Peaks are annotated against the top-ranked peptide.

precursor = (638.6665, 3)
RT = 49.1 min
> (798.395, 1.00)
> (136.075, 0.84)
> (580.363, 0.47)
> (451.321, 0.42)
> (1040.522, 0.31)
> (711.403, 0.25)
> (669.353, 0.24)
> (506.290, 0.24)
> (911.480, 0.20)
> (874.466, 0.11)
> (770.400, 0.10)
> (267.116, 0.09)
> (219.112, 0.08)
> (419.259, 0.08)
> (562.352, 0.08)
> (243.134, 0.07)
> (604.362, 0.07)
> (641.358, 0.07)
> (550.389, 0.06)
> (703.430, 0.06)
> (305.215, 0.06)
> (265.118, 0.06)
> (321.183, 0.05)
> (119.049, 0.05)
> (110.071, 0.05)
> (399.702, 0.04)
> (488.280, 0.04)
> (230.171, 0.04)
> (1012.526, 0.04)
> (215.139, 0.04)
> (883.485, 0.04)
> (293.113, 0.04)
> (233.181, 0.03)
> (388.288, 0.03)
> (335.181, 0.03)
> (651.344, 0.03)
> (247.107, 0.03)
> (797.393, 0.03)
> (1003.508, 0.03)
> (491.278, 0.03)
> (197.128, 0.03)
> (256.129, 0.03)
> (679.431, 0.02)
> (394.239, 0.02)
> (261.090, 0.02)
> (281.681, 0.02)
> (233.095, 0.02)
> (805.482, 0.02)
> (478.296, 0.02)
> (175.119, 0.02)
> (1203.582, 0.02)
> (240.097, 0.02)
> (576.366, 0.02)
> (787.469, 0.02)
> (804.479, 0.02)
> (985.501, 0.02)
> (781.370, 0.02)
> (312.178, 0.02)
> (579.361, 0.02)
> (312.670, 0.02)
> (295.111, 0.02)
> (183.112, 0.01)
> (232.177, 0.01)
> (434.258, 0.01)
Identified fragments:
451.321: y1
580.363: y2
711.403: y3
874.466: y4
1003.508: y5
419.259: b1
506.290: b2
669.353: b3
798.395: b4
911.480: b5
1040.522: b6
1203.582: b7
562.352: y2-H2O
281.681: y2-H2O^2
985.501: y5-H2O
488.280: b2-H2O
651.344: b3-H2O
781.370: b4-NH3
478.296: a2
641.358: a3
770.400: a4
883.485: a5
1012.526: a6
215.139: internal EI-CO
233.095: internal ME-CO
243.134: internal EI
261.090: internal ME
265.118: internal YE-CO
267.116: internal YM-CO
293.113: internal YE
295.111: internal YM
136.075: immonium Y
305.215: whole tag
Possible sequences:
  (tmtpro)-NSYEIEYMEK(tmtpro): 99%
PTMs: a TMTpro tag on the N-terminus and a TMTpro tag on K10
Chemical formula: C73[13C]14H134N14[15N]4O27S
Monoisotopic mass: 1912.9738 Da
Precursor error: +2.0 ppm
Bond coverage: 9 of 9
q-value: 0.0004
Source protein: Transforming acidic coiled-coil-containing protein 2 (TACC2, O95359)
Protein positions: 2521-2530
Taxon: Homo sapiens
Measured neutral mass: 1912.978 Da
Residues whose order the peaks leave open: none

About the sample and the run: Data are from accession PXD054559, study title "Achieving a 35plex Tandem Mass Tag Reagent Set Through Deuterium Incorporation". Species: Homo sapiens. Recorded for this sample: material: cells. Digested with trypsin. Method used for fragmentation: HCD.